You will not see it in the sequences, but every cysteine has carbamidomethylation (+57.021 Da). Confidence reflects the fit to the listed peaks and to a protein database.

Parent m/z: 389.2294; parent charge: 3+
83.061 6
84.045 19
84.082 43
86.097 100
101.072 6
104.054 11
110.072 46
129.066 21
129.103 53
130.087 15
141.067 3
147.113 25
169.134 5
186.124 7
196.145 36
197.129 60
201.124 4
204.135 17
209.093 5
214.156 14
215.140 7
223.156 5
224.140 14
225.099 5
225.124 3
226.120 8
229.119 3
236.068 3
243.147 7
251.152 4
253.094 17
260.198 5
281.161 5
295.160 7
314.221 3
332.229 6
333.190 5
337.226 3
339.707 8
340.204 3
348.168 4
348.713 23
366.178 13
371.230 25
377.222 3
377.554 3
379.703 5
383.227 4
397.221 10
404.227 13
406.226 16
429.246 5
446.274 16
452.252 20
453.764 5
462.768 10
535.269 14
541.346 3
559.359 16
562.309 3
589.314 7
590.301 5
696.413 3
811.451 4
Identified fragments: {"147.113": "y1+ +K", "204.135": "y2+ +G", "332.229": "y3+ +K", "446.274": "y4+ +N", "559.359": "y5+ +I", "696.413": "y6+ +H", "348.713": "y6++", "811.451": "y7+ +D", "406.226": "y7++", "462.768": "y8++ +I", "129.103": "y1-H2O+", "130.087": "y1-NH3+", "186.124": "y2-H2O+", "314.221": "y3-H2O+", "429.246": "y4-NH3+", "397.221": "y7-H2O++", "453.764": "y8-H2O++", "224.140": "b2-H2O+", "225.124": "b2-NH3+", "337.226": "b3-H2O+", "452.252": "b4-H2O+", "589.314": "b5-H2O+", "590.301": "b5-NH3+", "295.160": "b5-H2O++", "101.072": "a1+", "214.156": "a2+", "383.227": "prec-H2O+++", "201.124": "int. ID-CO", "223.156": "int. HI-CO", "225.099": "int. DH-CO", "229.119": "int. ID", "243.147": "int. NK", "251.152": "int. HI", "253.094": "int. DH", "366.178": "int. IDH", "84.045": "immonium Q-NH3", "84.082": "immonium K-NH3", "86.097": "immonium L/I", "110.072": "immonium H"}
Putative peptide: QIIDHINKGK [0.99]
PTMs: none
Theoretical neutral mass: 1164.6615 Da
Mass error: +4.2 ppm
Protein: Class I small soluble cyt c (naxS, Q1Q7P3)
Protein's organism: Kuenenia stuttgartiensis
Observed mass: 1164.666 Da

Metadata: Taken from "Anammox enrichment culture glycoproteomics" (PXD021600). Species listed for the study: Candidatus Kuenenia stuttgartensis and Candidatus Brocadia sapporoensis. Sample details: material: enrichment culture biomass. Enzymatic digestion was performed using trypsin. Which instrument and fragmentation? Q Exactive and HCD.